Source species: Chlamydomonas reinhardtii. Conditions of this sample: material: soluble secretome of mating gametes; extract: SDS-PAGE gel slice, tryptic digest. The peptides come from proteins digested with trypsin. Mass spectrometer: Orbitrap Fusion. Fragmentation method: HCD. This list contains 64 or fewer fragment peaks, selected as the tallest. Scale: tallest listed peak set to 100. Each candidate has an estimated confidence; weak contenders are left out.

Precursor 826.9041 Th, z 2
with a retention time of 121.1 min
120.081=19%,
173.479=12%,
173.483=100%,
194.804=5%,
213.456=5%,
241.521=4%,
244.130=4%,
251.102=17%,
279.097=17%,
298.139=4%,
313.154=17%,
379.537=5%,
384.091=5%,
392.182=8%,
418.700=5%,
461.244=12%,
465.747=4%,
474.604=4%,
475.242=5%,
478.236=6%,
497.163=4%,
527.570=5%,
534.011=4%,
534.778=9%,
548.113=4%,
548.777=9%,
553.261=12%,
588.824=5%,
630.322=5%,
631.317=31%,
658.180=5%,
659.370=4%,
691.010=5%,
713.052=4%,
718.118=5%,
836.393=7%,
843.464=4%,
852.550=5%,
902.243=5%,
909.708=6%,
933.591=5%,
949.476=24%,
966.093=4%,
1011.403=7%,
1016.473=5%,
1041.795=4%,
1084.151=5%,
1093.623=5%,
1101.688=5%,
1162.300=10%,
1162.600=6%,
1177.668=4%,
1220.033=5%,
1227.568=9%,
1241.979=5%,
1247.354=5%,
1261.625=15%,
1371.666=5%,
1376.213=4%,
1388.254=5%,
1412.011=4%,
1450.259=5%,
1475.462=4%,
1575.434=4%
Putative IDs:
* DYIPPDKDPWLFF 0.90
Modifications: none
Elemental formula: C83H109N15O21
Precursor mass error: +0.8 ppm
Bonds covered: 4 of 12
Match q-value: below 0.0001
Protein: PsbP C-terminal domain-containing protein (CHLRE_07g328200v5, A8IHH9)
Protein positions: 292-304
Protein's organism: Chlamydomonas reinhardtii
Precursor neutral mass: 1651.794 Da
Order taken from the database: D1-Y2, P4-W10
Identified fragments: 120.081: imm. F; 251.102: a2; 279.097: b2; 313.154: y2; 392.182: b3; 553.261: int(PPDKD); 631.317: y10^2+; 1227.568: b10; 1261.625: y10